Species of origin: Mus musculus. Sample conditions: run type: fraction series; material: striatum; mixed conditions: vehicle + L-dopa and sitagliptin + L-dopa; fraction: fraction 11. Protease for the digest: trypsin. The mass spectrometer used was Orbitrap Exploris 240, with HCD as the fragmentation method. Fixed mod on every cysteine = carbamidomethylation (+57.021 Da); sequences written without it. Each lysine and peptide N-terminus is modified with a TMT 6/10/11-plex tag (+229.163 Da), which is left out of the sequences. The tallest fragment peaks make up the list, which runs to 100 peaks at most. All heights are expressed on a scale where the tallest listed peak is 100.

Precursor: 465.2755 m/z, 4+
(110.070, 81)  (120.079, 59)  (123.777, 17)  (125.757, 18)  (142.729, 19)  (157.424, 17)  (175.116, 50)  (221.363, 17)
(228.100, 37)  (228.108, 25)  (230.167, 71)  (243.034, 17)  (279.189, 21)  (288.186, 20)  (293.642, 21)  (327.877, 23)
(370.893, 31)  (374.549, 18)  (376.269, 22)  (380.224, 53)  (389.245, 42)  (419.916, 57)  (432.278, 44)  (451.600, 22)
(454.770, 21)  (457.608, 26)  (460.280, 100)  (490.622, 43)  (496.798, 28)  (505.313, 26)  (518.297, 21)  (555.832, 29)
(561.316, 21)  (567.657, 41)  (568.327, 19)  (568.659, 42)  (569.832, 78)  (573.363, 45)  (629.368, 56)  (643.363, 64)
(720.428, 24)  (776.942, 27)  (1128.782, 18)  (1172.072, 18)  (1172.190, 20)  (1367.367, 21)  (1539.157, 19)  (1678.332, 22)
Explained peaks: 175.116 (y1 +R), 389.245 (y3 +TI), 460.280 (y4 +A), 573.363 (y5 +I), 720.428 (y6 +F), 505.313 (b4++), 569.832 (b5++ +E), 380.224 (b5+++), 643.363 (b6++ +F), 490.622 (b8+++ +IA), 432.278 (b3-NH3++), 496.798 (b4-NH3++), 561.316 (b5-NH3++), 776.942 (b9-H2O++), 110.070 (imm. H), 120.079 (imm. F), 230.167 (tag ion)
Leading candidate: RKHEEFIATIR
How sure: 99%
Modifications: only the fixed ones | Chemical formula: C78[13C]8H142N22[15N]2O21 | Calculated monoisotopic mass: 1857.0990 Da | Mass error: -14.1 ppm | Cleavages seen: 6 of 10 | Source protein: Zinc finger C2HC domain-containing protein 1A (Zc2hc1a, Q8BJH1) | Residues: 82-92 | Neutral mass: 1857.073 Da